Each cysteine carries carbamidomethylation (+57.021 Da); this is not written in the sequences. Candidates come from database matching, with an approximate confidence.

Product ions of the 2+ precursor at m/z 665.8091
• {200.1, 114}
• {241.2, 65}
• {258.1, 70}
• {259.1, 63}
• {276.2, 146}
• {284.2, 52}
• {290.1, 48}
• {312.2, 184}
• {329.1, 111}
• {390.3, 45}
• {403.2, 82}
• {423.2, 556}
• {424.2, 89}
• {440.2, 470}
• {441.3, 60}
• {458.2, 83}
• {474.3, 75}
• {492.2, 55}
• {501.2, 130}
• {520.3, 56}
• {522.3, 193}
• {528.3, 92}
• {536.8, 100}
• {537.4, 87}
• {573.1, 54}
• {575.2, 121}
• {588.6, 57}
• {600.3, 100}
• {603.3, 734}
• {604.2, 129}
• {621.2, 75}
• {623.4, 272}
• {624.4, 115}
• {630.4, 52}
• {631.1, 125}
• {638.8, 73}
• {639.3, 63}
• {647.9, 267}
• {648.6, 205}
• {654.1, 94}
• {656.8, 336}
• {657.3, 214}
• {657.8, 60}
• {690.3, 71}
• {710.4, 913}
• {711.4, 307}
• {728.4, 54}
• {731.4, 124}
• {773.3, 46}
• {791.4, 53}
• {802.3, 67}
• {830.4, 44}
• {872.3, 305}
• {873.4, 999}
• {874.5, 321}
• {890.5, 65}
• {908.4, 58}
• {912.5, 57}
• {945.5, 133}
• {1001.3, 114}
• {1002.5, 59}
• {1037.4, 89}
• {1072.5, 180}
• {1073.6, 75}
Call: EEAQYSTVFEK (secure)
Modified residues: none | Chemical formula: C59H87N13O22 | Calculated mass: 1329.6089 Da | Backbone bonds with an ion: 8 of 10 | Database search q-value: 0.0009 | Protein match: Uncharacterized protein (AB1Y20_002715, A0AB34JBS3) | Precursor neutral mass: 1329.604 Da | Residues the ladder does not order: E10-K11
What each peak is:
276.2 y2
423.2 y3
522.3 y4
623.4 y5
710.4 y6
873.4 y7
501.2 y8²⁺
1072.5 y9
536.8 y9²⁺
458.2 b4
621.2 b5
908.4 b8
258.1 y2-H2O
241.2 b2-H2O
312.2 b3-H2O
440.2 b4-H2O
603.3 b5-H2O
690.3 b6-H2O
791.4 b7-H2O
890.5 b8-H2O
656.8 precursor-H2O²⁺
424.2 y3 13C
624.4 y5 13C
711.4 y6 13C
874.5 y7 13C
1073.6 y9 13C

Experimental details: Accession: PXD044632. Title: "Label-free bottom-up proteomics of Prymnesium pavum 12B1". Sample origin: Prymnesium parvum. Experimental condition: strain: 12B1; material: lyophilized cell pellet; extract: tryptic peptides (urea/SDS lysate). Digestion enzyme: trypsin. These are CID spectra acquired on Orbitrap Fusion. The fragment scans are low resolution (about ±0.5 m/z).